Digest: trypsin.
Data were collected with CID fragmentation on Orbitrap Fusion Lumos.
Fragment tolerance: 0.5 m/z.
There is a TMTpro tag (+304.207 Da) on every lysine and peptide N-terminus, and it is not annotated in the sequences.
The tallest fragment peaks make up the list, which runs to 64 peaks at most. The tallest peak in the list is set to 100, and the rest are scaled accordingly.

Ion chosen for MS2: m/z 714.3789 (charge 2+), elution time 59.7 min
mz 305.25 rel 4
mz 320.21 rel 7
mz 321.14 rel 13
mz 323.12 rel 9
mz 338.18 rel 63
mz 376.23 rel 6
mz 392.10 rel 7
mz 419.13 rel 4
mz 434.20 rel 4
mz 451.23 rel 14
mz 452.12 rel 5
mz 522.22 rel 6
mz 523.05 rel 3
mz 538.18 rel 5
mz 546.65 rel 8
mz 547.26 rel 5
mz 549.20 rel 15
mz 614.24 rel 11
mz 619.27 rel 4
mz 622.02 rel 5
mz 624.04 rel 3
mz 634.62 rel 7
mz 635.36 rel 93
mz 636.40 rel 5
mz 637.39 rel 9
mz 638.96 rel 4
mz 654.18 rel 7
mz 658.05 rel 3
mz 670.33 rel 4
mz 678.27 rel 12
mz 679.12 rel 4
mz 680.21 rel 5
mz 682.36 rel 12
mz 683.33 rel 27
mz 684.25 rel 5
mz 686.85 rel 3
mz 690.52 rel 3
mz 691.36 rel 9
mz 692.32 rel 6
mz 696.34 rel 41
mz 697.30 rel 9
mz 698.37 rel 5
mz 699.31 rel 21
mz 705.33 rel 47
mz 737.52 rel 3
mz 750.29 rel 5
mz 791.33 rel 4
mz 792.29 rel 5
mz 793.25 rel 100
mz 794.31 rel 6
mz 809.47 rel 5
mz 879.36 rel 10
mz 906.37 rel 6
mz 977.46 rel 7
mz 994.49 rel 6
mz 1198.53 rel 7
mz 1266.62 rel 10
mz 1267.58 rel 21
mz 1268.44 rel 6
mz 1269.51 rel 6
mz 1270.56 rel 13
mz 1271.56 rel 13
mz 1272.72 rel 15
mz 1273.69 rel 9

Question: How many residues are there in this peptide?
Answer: A total of 7 residues.

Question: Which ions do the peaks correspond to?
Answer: 451.23 (y1), 538.18 (y2), 635.36 (y3), 750.29 (y4), 879.36 (y5), 994.49 (y6), 549.20 (b2), 678.27 (b3), 793.25 (b4), 705.33 (precursor-18^2), 452.12 (y1+i), 636.40 (y3+i), 679.12 (b3+i), 794.31 (b4+i)

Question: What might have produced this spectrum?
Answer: EDEDPSK (confident)